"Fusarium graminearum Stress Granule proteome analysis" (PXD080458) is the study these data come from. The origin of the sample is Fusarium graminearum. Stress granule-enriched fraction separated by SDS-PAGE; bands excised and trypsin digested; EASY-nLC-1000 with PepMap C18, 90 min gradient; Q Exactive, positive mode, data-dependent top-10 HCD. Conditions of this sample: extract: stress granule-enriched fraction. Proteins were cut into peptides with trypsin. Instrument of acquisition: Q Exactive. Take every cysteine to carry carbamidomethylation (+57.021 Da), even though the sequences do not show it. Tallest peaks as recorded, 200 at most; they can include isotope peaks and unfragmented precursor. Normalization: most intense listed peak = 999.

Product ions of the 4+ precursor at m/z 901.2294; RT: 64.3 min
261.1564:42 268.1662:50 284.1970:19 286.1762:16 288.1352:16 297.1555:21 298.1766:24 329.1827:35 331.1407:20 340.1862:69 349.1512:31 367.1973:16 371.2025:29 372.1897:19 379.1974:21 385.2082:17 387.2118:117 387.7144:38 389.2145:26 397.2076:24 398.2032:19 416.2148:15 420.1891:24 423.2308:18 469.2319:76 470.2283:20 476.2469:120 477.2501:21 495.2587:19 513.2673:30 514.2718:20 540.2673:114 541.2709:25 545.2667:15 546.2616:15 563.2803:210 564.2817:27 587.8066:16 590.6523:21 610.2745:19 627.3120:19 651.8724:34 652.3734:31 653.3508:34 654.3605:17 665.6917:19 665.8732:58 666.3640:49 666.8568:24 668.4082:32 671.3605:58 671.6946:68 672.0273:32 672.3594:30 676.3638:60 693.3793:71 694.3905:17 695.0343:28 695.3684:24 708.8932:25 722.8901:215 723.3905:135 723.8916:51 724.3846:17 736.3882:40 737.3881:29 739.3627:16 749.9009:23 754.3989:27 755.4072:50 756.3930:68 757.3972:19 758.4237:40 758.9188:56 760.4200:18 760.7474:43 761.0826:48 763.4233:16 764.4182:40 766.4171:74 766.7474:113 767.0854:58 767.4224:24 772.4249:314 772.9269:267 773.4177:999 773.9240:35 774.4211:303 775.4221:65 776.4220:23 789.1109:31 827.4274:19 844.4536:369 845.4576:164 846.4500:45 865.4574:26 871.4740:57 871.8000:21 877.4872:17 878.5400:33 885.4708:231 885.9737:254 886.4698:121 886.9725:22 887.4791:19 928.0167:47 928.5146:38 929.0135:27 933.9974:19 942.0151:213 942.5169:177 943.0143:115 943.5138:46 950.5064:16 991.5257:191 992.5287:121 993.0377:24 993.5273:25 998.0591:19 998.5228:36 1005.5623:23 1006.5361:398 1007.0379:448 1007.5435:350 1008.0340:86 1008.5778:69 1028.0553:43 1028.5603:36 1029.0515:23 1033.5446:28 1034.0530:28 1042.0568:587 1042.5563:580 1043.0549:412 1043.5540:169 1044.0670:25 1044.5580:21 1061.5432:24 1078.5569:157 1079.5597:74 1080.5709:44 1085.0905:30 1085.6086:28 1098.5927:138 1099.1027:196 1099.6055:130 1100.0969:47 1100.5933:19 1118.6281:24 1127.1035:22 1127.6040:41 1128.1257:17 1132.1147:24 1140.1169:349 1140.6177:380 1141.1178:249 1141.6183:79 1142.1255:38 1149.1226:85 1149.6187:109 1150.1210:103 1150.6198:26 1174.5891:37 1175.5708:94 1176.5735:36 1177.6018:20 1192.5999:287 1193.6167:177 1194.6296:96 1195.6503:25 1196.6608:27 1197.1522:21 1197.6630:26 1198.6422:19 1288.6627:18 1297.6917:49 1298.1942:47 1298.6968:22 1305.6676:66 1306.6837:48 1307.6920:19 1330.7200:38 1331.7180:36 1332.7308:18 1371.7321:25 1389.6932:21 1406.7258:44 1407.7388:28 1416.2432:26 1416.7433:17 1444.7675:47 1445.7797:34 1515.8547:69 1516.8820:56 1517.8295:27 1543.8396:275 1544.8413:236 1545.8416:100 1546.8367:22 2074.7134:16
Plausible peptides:
1) LGLVERPIEWHNVPEIEAITINSFAPLSSQNK (prob. 99%)
Formula: C163H257N43O49 | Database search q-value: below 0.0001 | Organism: Gibberella zeae | Residues the ladder does not order: L1-L3, V4-R6, P7-I8, E9-H11, P14-E15, N31-K32
Fragment ions: 261.1564 [y2 +NK]; 389.2145 [y3 +Q]; 476.2469 [y4 +S]; 563.2803 [y5 +S]; 676.3638 [y6 +L]; 773.4177 [y7 +P]; 387.2118 [y7++]; 844.4536 [y8 +A]; 991.5257 [y9 +F]; 1078.5569 [y10 +S]; 1192.5999 [y11 +N]; 653.3508 [y12++ +I]; 1406.7258 [y13 +T]; 284.1970 [b3 +LGL]; 668.4082 [b6 +VER]; 878.5400 [b8 +PI]; 1330.7200 [b11 +EWH]; 665.8732 [b11++]; 1444.7675 [b12 +N]; 722.8901 [b12++]; 1543.8396 [b13 +V]; 772.4249 [b13++]; 885.4708 [b15++ +PE]; 590.6523 [b15+++]; 942.0151 [b16++ +I]; 1006.5361 [b17++ +E]; 671.3605 [b17+++]; 1042.0568 [b18++ +A]; 695.0343 [b18+++]; 1098.5927 [b19++ +I]; 1149.1226 [b20++ +T]; 766.4171 [b20+++]; 371.2025 [y3-H2O]; 372.1897 [y3-NH3]; 545.2667 [y5-H2O]; 755.4072 [y7-H2O]; 756.3930 [y7-NH3]; 827.4274 [y8-NH3]; 1174.5891 [y11-H2O]; 1175.5708 [y11-NH3]; 1288.6627 [y12-NH3]; 1389.6932 [y13-NH3]; 763.4233 [b13-H2O++]; 1033.5446 [b18-NH3++]; 1140.1169 [b20-H2O++]; 1196.6608 [b21-H2O++]; 1297.6917 [b23-NH3++]; 1515.8547 [a13]; 268.1662 [internal AIT-H2O]; 286.1762 [internal AIT]; 298.1766 [internal PLS]; 331.1407 [internal NSF-H2O]; 340.1862 [internal PIE]; 349.1512 [internal NSF]; 385.2082 [internal PLSS]; 416.2148 [internal TINS]; 420.1891 [internal NSFA]; 469.2319 [internal PEIE]; 513.2673 [internal PLSSQ]; 540.2673 [internal PEIEA]; 627.3120 [internal PLSSQN]; 387.7144 [y7++ 13C]; 477.2501 [y4 13C]; 514.2718 [internal PLSSQ 13C]; 541.2709 [internal PEIEA 13C]; 564.2817 [y5 13C]; 671.6946 [b17+++ 13C]; 672.0273 [b17+++ 13C2]; 672.3594 [b17+++ 13C3]; 695.3684 [b18+++ 13C]; 723.3905 [b12++ 13C]; 723.8916 [b12++ 13C2]; 757.3972 [y7-NH3 13C]; 766.7474 [b20+++ 13C]; 767.0854 [b20+++ 13C2]; 767.4224 [b20+++ 13C3]; 772.9269 [b13++ 13C]; 774.4211 [y7 13C]; 775.4221 [y7 13C2]; 776.4220 [y7 13C3]; 845.4576 [y8 13C]; 885.9737 [b15++ 13C]; 886.4698 [b15++ 13C2]; 886.9725 [b15++ 13C3]; 942.5169 [b16++ 13C]; 943.0143 [b16++ 13C2]; 943.5138 [b16++ 13C3]; 992.5287 [y9 13C]; 993.5273 [y9 13C2]; 1007.0379 [b17++ 13C]; 1007.5435 [b17++ 13C2]; 1034.0530 [b18-NH3++ 13C]; 1042.5563 [b18++ 13C]; 1043.0549 [b18++ 13C2]; 1043.5540 [b18++ 13C3]; 1079.5597 [y10 13C]; 1080.5709 [y10 13C2]; 1099.1027 [b19++ 13C]; 1099.6055 [b19++ 13C2]; 1140.6177 [b20-H2O++ 13C]; 1141.1178 [b20-H2O++ 13C2]; 1141.6183 [b20-H2O++ 13C3]; 1149.6187 [b20++ 13C]; 1150.1210 [b20++ 13C2]; 1150.6198 [b20++ 13C3]; 1176.5735 [y11-NH3 13C]; 1197.1522 [b21-H2O++ 13C]; 1197.6630 [b21-H2O++ 13C2]; 1298.1942 [b23-NH3++ 13C]; 1298.6968 [b23-NH3++ 13C2]; 1331.7180 [b11 13C]; 1332.7308 [b11 13C2]; 1407.7388 [y13 13C]; 1445.7797 [b12 13C]; 1544.8413 [b13 13C]; 1545.8416 [b13 13C2]; 1546.8367 [b13 13C3]
Probable co-eluting peptide: NITGVETCPVTALNLLQLAPGGHLGR (3+), giving 329.1827 [b3]; 693.3793 [y7]; 764.4182 [y8]; 1005.5623 [y10]